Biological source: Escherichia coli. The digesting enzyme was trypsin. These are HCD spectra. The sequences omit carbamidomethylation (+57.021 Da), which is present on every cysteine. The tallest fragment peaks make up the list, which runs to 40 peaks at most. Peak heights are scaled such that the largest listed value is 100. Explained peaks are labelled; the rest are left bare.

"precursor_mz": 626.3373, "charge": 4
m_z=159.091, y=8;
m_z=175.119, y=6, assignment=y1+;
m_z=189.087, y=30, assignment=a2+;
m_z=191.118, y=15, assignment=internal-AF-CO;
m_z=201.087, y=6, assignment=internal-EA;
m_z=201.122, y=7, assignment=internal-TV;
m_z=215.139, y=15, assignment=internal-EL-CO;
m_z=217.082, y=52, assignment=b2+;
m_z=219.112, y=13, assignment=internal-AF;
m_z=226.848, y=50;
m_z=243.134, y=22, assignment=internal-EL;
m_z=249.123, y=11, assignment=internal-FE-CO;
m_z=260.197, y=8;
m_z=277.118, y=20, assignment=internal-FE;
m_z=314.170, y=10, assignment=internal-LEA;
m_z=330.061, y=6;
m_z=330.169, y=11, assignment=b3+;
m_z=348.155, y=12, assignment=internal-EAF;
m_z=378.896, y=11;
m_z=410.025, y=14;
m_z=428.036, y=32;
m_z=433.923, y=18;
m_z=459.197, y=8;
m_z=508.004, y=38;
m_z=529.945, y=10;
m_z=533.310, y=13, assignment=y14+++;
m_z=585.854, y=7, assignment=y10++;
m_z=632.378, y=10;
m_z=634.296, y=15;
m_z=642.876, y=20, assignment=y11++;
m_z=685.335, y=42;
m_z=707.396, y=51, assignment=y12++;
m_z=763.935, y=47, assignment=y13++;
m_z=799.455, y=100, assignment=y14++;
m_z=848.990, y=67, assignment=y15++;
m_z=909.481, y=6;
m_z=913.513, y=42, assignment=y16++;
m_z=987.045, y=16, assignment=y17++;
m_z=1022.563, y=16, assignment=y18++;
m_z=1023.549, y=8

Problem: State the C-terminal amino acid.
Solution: Arginine, written R.

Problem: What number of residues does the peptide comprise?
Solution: Its length is 22 residues.

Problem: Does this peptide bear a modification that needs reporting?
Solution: No, none.

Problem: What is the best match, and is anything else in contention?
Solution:
  SELEAFEVALENVRPTVEVKSR (prob. 99%)

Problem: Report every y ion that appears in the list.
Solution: y1, y10, y11, y12, y13, y14, y15, y16, y17 and y18.

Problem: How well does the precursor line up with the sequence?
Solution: Compared with the calculated m/z (626.3354), the error amounts to +3.0 ppm.

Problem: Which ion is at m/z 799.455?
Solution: The ion observed at m/z 799.455 is y14++. It represents the last 14 residues (ALENVRPTVEVKSR), charge 2+.